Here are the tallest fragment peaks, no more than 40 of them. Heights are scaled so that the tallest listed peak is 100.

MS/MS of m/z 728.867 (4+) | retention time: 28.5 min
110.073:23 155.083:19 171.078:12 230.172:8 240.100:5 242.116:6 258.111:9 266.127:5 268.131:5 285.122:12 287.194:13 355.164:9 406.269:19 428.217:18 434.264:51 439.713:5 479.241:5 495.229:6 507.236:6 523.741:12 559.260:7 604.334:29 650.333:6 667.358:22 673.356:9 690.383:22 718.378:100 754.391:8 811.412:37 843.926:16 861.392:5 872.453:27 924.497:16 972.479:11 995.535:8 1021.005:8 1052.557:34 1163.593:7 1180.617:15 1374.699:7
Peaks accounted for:
y7: 667.358
y8: 754.391
y9: 811.412
y10: 924.497
y11: 995.535
y12: 1052.557
y13: 1180.617
y15: 1374.699
y19^2: 843.926
y22^2: 972.479
y23^2: 1021.005
b1: 287.194
b2: 434.264
b4: 604.334
b5: 718.378
b7: 872.453
y7-NH3: 650.333
y13-NH3: 1163.593
a2: 406.269
a5: 690.383
internal-PG: 155.083
internal-P(+15.99)G: 171.078
internal-P(+15.99)GS-H2O: 240.100
internal-P(+15.99)GA: 242.116
internal-P(+15.99)GS: 258.111
internal-HQ: 266.127
internal-GPP(+15.99): 268.131
internal-P(+15.99)GN: 285.122
internal-PP(+15.99)GS: 355.164
internal-P(+15.99)GAAGH: 507.236
Imm-H: 110.073
cleaved tag: 230.172
Interpretation: (+229.16)-GFP(+15.99)GNPGPP(+15.99)GSP(+15.99)GAAGHQGAIGSP(+15.99)GPAGPR (65%) / none of these (35%)

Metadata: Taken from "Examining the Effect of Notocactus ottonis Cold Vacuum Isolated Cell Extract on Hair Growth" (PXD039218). Sample details: organism: Mus musculus; material: skin; treatment: vehicle (propylene glycol, ethanol, water); time: 1 week; fraction: 4. Protein digestion was performed with trypsin. Fragment spectra were generated by HCD and measured on Q Exactive.